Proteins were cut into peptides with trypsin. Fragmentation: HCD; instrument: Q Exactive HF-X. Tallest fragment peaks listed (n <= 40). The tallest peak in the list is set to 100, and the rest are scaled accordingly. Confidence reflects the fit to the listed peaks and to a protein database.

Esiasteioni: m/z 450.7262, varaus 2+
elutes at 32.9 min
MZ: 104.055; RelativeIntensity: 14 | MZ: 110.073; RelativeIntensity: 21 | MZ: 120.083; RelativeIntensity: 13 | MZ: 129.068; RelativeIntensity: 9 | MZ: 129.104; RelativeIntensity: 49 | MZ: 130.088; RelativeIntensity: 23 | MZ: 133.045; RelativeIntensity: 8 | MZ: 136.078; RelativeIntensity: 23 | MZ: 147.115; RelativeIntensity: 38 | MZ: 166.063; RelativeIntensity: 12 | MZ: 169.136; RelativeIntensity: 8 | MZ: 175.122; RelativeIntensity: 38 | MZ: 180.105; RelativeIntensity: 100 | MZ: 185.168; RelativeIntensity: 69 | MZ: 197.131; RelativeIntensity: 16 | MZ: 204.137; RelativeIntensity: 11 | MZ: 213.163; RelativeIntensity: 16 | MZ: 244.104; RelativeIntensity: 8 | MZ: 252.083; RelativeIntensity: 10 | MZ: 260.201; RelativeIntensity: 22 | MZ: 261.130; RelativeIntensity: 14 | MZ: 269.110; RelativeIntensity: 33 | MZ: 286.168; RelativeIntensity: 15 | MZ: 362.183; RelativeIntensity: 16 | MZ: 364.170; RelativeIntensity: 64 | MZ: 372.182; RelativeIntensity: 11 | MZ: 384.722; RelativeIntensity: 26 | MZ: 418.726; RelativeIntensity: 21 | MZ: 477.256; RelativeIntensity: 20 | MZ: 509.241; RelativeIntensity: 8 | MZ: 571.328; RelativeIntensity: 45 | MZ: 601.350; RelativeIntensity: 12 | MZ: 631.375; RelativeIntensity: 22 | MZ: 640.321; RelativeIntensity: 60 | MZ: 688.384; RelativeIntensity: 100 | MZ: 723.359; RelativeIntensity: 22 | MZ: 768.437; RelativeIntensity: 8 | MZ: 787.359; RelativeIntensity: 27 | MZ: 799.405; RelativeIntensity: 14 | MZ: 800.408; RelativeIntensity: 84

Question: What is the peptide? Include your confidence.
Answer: IM[+15.9949]YIC[+57.0215]GK
Conf.: high, 99%

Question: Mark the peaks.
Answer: 147.12 = y1; 204.14 = y2; 364.17 = y3; 477.26 = y4; 640.32 = y5; 787.36 = y6; 261.13 = b2; 129.10 = y1-18; 130.09 = y1-17; 723.36 = y6-64; 197.13 = b2-64; 418.73 = precursor-64^2; 104.06 = imm. M; 133.05 = imm. C(cam); 136.08 = imm. Y